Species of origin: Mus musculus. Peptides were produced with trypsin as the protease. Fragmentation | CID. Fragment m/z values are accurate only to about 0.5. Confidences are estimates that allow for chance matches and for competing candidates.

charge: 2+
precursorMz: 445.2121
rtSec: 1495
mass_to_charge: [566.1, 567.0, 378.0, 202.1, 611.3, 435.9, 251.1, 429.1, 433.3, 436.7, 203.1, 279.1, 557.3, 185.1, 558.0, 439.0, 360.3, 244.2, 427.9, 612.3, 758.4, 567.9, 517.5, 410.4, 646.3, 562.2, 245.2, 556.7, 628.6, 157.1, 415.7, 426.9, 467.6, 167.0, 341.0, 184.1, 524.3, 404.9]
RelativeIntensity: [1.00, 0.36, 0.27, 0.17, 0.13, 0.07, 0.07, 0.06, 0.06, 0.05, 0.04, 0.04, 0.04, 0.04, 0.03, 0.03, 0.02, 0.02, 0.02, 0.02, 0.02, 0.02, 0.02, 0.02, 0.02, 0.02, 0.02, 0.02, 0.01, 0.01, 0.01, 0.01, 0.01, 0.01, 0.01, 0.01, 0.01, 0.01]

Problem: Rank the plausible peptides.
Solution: MFSAENGK[Label:13C(6)] (probable)

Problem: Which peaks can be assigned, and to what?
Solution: y_6 = 611.3; y_7 = 758.4; b_2 = 279.1; b_5 = 566.1; a_2 = 251.1; b_5 13C = 567.0; y_6 13C = 612.3

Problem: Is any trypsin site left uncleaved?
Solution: Missed cleavages: none.

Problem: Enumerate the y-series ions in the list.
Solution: y6 and y7.

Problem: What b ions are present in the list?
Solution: b2 and b5.